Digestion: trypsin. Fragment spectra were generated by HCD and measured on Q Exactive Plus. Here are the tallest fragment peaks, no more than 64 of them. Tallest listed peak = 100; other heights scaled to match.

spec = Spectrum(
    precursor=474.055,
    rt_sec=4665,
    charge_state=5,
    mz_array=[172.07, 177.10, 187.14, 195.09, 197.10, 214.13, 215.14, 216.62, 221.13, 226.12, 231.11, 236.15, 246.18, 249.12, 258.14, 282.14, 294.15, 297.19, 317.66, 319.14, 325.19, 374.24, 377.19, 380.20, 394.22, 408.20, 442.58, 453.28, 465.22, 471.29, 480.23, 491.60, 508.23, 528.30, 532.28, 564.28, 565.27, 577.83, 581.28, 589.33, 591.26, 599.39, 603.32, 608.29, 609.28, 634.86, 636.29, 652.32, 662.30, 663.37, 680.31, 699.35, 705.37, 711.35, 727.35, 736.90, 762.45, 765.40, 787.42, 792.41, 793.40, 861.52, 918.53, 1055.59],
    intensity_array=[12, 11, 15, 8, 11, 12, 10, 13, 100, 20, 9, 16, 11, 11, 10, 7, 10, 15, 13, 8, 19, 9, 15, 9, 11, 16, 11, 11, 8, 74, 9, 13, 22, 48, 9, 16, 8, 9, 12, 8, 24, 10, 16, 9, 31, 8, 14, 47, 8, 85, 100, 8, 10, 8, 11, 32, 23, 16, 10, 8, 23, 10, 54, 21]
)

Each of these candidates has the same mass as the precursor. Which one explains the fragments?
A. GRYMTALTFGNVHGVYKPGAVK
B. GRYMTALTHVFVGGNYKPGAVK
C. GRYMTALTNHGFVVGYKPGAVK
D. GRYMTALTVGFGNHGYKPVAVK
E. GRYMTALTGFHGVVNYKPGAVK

A; GRYMTALTFGNVHGVYKPGAVK.

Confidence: 99%
Annotated peaks: 246.18 y2; 374.24 y4; 471.29 y5; 236.15 y5(2+); 762.45 y7; 861.52 y8; 918.53 y9; 1055.59 y10; 528.30 y10(2+); 577.83 y11(2+); 634.86 y12(2+); 663.37 y13(2+); 442.58 y13(3+); 736.90 y14(2+); 491.60 y14(3+); 787.42 y15(2+); 214.13 b2; 377.19 b3; 508.23 b4; 609.28 b5; 680.31 b6; 793.40 b7; 197.10 b2-NH3; 591.26 b5-H2O; 581.28 a5; 652.32 a6; 765.40 a7; 172.07 internal GN; 187.14 internal LT-CO; 195.09 internal HG; 215.14 internal LT; 221.13 internal TF-CO; 226.12 internal PGA; 231.11 internal TF-H2O; 249.12 internal TF; 294.15 internal VHG; 319.14 internal FGN; 325.19 internal PGAV; 408.20 internal GNVH